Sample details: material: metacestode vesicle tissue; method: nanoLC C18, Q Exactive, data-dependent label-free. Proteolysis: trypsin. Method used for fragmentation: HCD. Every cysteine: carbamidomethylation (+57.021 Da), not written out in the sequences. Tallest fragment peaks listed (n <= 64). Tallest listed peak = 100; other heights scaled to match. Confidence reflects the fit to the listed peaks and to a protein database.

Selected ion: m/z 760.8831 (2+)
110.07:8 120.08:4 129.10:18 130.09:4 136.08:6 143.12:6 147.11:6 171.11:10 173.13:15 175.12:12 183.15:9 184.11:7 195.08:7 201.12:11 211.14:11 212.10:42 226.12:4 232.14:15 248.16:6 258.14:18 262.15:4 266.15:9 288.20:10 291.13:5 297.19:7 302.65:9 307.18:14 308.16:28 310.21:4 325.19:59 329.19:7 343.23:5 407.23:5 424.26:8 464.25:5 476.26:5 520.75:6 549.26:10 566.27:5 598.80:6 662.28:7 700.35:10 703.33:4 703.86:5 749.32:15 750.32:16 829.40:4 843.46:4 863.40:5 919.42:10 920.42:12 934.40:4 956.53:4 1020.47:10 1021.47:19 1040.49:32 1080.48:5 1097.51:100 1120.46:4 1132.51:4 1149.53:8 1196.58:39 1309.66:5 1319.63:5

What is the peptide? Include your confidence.
1) NPLVGPNESHFGPR (very strong)

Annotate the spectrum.
y1 at 175.12, y3 at 329.19, y4 at 476.26, y6 at 700.35, y7 at 829.40, y9 at 1040.49, y9++ at 520.75, y10 at 1097.51, y10++ at 549.26, y11 at 1196.58, y11++ at 598.80, y12 at 1309.66, y13++ at 703.86, b2 at 212.10, b3 at 325.19, b4 at 424.26, y10-NH3 at 1080.48, b2-NH3 at 195.08, b3-H2O at 307.18, b3-NH3 at 308.16, b4-NH3 at 407.23, b5-NH3 at 464.25, a2 at 184.11, a3 at 297.19, internal-PL-CO at 183.15, internal-PL at 211.14, internal-PLV at 310.21, imm H at 110.07, imm F at 120.08

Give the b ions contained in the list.
b2, b3 and b4.

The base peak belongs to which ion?
Ion y10 is the peak at m/z 1097.51: the last 10 residues (GPNESHFGPR), charge 1+.

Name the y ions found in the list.
y1, y3, y4, y6, y7, y9, y10, y11, y12 and y13.